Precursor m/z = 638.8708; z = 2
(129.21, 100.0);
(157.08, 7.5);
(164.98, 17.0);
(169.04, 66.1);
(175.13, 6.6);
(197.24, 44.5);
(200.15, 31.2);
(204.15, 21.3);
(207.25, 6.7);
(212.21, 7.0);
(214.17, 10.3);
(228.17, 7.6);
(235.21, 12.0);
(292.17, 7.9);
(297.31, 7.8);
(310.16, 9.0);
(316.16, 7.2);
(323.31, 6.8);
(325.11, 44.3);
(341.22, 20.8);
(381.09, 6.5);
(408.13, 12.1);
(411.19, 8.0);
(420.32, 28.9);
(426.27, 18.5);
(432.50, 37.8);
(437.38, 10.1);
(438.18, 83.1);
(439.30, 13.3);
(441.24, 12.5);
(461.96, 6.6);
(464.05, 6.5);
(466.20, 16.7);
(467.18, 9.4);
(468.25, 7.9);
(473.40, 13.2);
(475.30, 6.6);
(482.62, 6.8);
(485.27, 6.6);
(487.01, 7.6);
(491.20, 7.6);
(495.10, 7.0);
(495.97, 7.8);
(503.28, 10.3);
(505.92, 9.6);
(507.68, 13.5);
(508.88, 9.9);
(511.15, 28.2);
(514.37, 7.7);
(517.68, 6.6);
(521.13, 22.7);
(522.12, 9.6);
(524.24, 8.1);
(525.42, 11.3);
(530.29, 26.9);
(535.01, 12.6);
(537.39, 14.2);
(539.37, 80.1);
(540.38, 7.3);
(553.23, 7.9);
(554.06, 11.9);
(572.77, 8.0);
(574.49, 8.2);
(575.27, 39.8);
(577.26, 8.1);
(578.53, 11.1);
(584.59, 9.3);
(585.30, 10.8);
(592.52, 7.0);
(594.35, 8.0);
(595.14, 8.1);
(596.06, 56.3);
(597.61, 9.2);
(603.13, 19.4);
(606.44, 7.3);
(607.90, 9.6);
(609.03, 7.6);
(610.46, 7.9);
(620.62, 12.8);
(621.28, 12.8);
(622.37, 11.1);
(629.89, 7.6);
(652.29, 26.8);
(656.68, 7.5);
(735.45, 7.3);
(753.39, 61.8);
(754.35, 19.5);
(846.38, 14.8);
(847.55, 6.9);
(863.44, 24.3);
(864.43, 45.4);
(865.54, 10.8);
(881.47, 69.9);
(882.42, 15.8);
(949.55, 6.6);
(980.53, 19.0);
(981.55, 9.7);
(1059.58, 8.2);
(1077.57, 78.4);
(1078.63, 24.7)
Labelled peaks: y4 438.18, y5 539.37, y10 1077.57, y8 881.47, y7 753.39, y8-NH3 864.43, b2 200.15, y4-H2O or b8^2+ 420.32, y6 652.29, y10 isotope 1078.63, y8-H2O 863.44, y2 204.15, y3 341.22, y7 isotope 754.35, y9 980.53, y8 isotope 882.42, y4 isotope 439.30, y8^2+ 441.24, y8-NH3 isotope 865.54, y9 isotope 981.55, y10-H2O 1059.58, b5 524.24, b3 297.31, p-H2O^2+ 629.89, y7-H2O 735.45, y5 isotope 540.38
Leading candidate: AKPVQTITPHGK
Reliability: almost certain
Chemical formula: C57H97N17O16
Precursor mass error: -2.2 ppm
Explained intensity: 41%
Backbone bonds with an ion: 9 of 11
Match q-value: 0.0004
Source protein: Syntaxin-binding protein 5 (STXBP5, Q5T5C0)
Protein positions: 270-281
Taxon: Homo sapiens
Peptide ends: one end was not made by the enzyme
Order not fixed by the main ion series: A1-K2, G11-K12

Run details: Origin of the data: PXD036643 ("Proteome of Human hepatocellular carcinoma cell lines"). The sample was obtained from Homo sapiens. Sample conditions: run type: fraction series; strain: HCCLM3; material: cultured cells; health: hepatocellular carcinoma; medium: DMEM with 10% fetal bovine serum; extract: whole-cell lysate tryptic peptides, high-pH reversed-phase fractionated; fraction: 4. Cleavage enzyme: trypsin. Fragmentation was carried out by HCD, with Q Exactive HF as the instrument. The fragment scans are low resolution (about ±0.5 m/z).